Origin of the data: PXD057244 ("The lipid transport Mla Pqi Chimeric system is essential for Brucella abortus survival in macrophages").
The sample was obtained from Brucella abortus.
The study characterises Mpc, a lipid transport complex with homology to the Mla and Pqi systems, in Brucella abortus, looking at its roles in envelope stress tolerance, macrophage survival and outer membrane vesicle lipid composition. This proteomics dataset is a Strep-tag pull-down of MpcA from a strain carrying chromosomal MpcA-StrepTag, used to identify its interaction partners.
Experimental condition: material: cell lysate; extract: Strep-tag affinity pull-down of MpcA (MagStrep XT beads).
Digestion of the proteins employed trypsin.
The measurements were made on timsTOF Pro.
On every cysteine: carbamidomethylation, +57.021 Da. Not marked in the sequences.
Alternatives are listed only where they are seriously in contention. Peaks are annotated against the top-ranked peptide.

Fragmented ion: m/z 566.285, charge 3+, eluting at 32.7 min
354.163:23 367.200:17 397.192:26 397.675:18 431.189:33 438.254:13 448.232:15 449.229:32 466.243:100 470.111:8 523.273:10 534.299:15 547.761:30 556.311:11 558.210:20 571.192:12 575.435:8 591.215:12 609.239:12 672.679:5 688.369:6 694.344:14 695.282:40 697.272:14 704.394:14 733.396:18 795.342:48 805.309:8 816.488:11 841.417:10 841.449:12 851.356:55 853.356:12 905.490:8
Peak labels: 695.282 is y6, 397.675 is y7 2+, 851.356 is y8, 466.243 is b5, 733.396 is b8, 367.200 is b8 2+, 431.189 is y4-NH3, 591.215 is y5-NH3, 448.232 is b5-H2O
Ranked matches:
1. HGASLPIGIGVSCSADR - probable
Modified residues: only the fixed ones
Calculated mass: 1695.8363 Da
Share of listed intensity explained: 45%
Backbone bonds with an ion: 5 of 16
Protein: Fumarate hydratase class I (fumB, Q57DG1)
Neutral mass: 1695.833 Da
Stretches of unproven order: H1-L5, P6-G8, S12-R17